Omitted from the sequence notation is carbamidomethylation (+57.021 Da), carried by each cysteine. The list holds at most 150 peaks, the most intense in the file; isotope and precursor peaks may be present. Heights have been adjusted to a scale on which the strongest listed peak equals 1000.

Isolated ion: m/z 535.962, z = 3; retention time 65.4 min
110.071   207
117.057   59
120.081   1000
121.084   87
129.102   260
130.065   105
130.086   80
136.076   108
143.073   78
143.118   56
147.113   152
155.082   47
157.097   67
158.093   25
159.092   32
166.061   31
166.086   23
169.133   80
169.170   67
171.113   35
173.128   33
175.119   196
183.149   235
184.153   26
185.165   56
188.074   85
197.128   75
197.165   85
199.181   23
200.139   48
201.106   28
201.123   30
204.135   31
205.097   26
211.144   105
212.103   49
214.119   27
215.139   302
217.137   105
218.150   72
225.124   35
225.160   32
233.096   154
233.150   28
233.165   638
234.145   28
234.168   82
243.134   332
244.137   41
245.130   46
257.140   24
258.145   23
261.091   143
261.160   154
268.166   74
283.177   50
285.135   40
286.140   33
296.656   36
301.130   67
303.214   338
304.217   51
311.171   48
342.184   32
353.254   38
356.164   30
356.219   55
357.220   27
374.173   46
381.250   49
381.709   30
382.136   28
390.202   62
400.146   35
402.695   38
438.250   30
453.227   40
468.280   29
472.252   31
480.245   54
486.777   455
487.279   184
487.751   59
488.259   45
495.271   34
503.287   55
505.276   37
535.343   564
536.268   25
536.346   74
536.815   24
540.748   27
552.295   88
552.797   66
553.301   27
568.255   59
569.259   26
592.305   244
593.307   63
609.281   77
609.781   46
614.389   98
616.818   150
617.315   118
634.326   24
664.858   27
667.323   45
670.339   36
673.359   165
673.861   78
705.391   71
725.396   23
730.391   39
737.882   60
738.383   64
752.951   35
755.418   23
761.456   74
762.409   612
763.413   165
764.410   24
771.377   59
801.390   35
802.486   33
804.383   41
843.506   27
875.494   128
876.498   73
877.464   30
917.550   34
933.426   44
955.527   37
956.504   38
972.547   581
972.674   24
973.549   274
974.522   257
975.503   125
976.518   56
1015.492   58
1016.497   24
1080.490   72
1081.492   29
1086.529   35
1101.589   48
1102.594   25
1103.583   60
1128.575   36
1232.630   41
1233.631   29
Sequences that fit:
#1 FIELMPIGISSDKR [high]
Monoisotopic mass: 1604.8596 Da; Intensity explained: 58%; Cleavages seen: 11 of 13; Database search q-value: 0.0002; Measured neutral mass: 1604.864 Da; Order not fixed by the main ion series: F1-I2, S11-D12
Peak assignments: {"120.08": "imm. F", "121.08": "imm. F isotope", "143.12": "internal-IG-CO", "158.09": "y1-NH3", "171.11": "internal-IG", "173.13": "internal-IS-CO", "175.12": "y1", "183.15": "internal-PI-CO", "184.15": "internal-PI-CO isotope", "201.12": "internal-IS", "211.14": "internal-PI", "215.14": "internal-IE-CO", "217.14": "internal-LM-CO", "225.12": "internal-IE-H2O", "233.17": "a2", "234.17": "a2 isotope", "243.13": "internal-IE", "244.14": "internal-IE isotope", "245.13": "internal-LM", "258.15": "internal-GIS", "261.16": "b2", "268.17": "internal-PIG", "296.66": "y5^2", "303.21": "y2", "304.22": "y2 isotope", "342.18": "internal-LMP", "356.16": "internal-ELM-H2O", "356.22": "internal-IEL", "357.22": "internal-IEL isotope", "374.17": "internal-ELM", "381.25": "internal-PIGI", "381.71": "y7^2", "390.20": "b3", "438.25": "y8^2", "468.28": "internal-PIGIS", "486.78": "y9^2", "487.28": "y9^2 isotope", "503.29": "b4", "505.28": "y4", "552.30": "y10^2", "552.80": "y10^2 isotope", "553.30": "y10^2 2nd isotope", "592.31": "y5", "593.31": "y5 isotope", "634.33": "b5", "673.36": "y12^2", "673.86": "y12^2 isotope", "705.39": "y6", "762.41": "y7", "763.41": "y7 isotope", "764.41": "y7 2nd isotope", "875.49": "y8", "876.50": "y8 isotope", "955.53": "y9-NH3", "972.55": "y9", "973.55": "y9 isotope", "1101.59": "b10", "1102.59": "b10 isotope", "1103.58": "y10"}

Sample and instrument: The protease used was trypsin. Instrument: Orbitrap Exploris 480, HCD.